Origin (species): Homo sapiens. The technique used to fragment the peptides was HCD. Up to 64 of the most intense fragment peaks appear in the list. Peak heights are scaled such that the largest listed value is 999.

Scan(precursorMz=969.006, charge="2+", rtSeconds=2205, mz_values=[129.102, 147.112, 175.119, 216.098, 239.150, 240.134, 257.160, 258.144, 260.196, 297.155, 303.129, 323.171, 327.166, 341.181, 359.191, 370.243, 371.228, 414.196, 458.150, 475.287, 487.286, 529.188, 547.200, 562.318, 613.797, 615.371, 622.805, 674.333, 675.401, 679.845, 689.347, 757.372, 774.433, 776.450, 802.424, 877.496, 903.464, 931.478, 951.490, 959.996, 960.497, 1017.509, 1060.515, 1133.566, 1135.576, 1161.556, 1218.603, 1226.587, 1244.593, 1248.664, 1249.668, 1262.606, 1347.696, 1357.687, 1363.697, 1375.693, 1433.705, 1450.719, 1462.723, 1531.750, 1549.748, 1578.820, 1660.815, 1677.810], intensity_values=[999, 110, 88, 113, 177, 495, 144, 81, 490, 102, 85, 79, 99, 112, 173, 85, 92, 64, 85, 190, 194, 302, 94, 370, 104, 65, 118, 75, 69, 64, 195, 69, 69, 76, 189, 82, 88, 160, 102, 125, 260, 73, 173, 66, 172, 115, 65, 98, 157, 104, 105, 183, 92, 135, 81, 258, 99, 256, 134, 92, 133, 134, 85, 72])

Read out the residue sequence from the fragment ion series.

For precursor m/z 969.006 and charge 2+: neutral mass 1935.997 Da.

Reading from the C-terminal end, the y series starts at water plus a proton (19.018):
y2 260.196: +241.178 = a mass that would fit K + L/I
y4 475.287: +215.091 = a mass that would fit N + T, or Q + S
y5 562.318: +87.031 = S
y6 675.401: +113.083 = L/I
y7 776.450: +101.049 = T
y8 877.496: +101.046 = T
y10 1135.576: +258.080 = possibly E + E
y11 1248.664: +113.088 = L/I
y12 1363.697: +115.033 = possibly D
y13 1450.719: +87.022 = S
y14 1578.820: +128.101 = K
The last y ion falls 358.18 short of MH+, which corresponds to an open gap

b series | from N-terminus | start H+ (1.007):
b 359.191: +358.184 = an open gap
b 487.286: +128.095 = K
b 689.347: +202.061 = a mass that would fit A + M, or D + S
b 802.424: +113.077 = L/I
b 931.478: +129.054 = E
b 1060.515: +129.037 = E
b 1161.556: +101.041 = T
b 1262.606: +101.050 = T
b 1375.693: +113.087 = L/I
b 1462.723: +87.030 = S
b 1549.748: +87.025 = S
b 1677.810: +128.062 = Q
(MH+ - H2O) less the final b ion: 241.18 = a mass that would fit K + L/I

Putting the steps together: [gap 358.184]KS[gap 115.033]LEETTLSSQ[gap 241.178]. This is not a full sequence. Any L could be I.

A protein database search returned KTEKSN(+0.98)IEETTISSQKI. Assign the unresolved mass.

358.184: KTE, 358.185 by calculation
115.033: N(+0.98), 115.027 by calculation
241.178: KI, 241.179 by calculation
The whole peptide comes to 1936.000 Da, against 1935.997 measured.

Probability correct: 98%
Peak assignments:
mz,ion
216.10,int SQ
240.13,int EK-H2O
257.16,int QK
258.14,int EK
260.20,y2
303.13,int SSQ
341.18,b3-H2O
359.19,b3
370.24,y3-H2O
371.23,y3-NH3
475.29,y4
487.29,b4
562.32,y5
622.81,b11-H2O^2+
675.40,y6
689.35,b6
774.43,a7
776.45,y7
802.42,b7
877.50,y8
903.46,b16^2+
931.48,b8
960.00,precursor-H2O^2+
960.50,precursor-NH3^2+
1060.52,b9
1133.57,a10
1135.58,y10
1161.56,b10
1244.59,b11-H2O
1248.66,y11
1249.67,y11 isotope
1262.61,b11
1347.70,a12
1357.69,b12-H2O
1363.70,y12
1375.69,b12
1433.71,y13-NH3
1450.72,y13
1462.72,b13
1531.75,b14-H2O
1549.75,b14
1578.82,y14
1677.81,b15